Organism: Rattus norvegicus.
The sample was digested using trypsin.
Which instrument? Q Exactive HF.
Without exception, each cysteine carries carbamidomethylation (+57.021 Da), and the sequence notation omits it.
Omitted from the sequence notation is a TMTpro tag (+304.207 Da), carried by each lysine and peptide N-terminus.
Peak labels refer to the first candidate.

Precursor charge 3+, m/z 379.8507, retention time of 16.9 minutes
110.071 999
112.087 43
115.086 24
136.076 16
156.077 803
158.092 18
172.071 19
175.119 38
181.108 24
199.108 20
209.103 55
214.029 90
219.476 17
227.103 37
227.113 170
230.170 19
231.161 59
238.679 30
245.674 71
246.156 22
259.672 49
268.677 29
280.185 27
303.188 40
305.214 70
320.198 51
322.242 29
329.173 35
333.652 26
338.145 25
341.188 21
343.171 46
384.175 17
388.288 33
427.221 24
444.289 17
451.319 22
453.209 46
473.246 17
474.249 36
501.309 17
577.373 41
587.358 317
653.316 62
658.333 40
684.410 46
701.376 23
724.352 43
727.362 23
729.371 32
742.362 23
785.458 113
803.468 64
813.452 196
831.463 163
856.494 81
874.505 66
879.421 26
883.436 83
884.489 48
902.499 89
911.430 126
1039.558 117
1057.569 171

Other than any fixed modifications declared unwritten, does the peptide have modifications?
Reportable modification: yes; phosphorylation on S3.

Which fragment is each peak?
- 156.08: y1
- 227.11: y2
- 453.21: y4
- 231.16: b1^2
- 259.67: b2^2
- 343.17: b3^2
- 911.43: b5
- 209.10: y2-18
- 338.15: y3-18
- 501.31: b2-17
- 587.36: b3-98
- 684.41: b4-98
- 813.45: b5-98
- 884.49: b6-98
- 883.44: a5
- 199.11: internal PE-28
- 227.10: internal PE
- 110.07: immonium H
- 112.09: immonium R-17
- 305.21: whole tag

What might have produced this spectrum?
RGS(+79.97)PEAH (0.99)

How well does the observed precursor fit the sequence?
From the calculated m/z, 379.8506, an error of +0.2 ppm follows.

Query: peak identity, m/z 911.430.
Ion b5 is the peak at m/z 911.430: the first 5 residues (RGSPE), charge 1+.

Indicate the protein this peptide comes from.
Multiple C2 and transmembrane domain-containing protein 1 (Mctp1, D4ABL6), residues 180 to 186.